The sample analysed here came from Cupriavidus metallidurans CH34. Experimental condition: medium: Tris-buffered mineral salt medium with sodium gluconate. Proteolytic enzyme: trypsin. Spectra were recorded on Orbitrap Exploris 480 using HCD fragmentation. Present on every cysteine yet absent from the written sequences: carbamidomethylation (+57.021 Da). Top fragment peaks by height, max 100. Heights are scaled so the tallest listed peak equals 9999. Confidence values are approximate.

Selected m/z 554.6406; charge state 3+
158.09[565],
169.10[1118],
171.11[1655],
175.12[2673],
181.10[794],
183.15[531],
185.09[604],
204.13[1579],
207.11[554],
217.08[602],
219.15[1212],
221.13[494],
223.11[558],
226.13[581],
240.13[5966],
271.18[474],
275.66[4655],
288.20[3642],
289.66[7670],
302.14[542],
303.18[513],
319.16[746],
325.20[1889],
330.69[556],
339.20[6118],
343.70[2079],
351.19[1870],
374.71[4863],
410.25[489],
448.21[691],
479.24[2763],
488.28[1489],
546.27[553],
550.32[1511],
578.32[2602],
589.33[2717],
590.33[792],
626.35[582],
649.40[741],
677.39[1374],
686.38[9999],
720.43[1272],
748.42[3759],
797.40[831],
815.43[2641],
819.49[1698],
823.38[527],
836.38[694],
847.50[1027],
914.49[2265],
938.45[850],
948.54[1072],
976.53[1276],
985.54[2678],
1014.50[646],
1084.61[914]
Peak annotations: y1-NH3 158.09 | internal VA 171.11 | y1 175.12 | b4++ 240.13 | y2-NH3 271.18 | y2 288.20 | b5++ 289.66 | internal TAE 302.14 | b6++ 339.20 | y6++ 343.70 | b3 351.19 | b7++ 374.71 | b4 479.24 | y4 488.28 | a5 550.32 | b5 578.32 | y5 589.33 | b6 677.39 | y6 686.38 | a7 720.43 | b7 748.42 | y7 815.43 | a8 819.49 | b8 847.50 | y8 914.49 | a9 948.54 | b9 976.53 | y9 985.54 | y10 1084.61
Call: RGHQVVAVEPTAELR
Confidence: 0.99
Also possible: nothing close
Mods: none; Elemental formula: C71H120N24O22; From protein: Uncharacterized protein (Rmet_1780, Q1LMG7); Residues: 60-74; Protein's organism: Cupriavidus metallidurans; Measured neutral mass: 1660.900 Da; Stretches of unproven order: R1-H3, A12-E13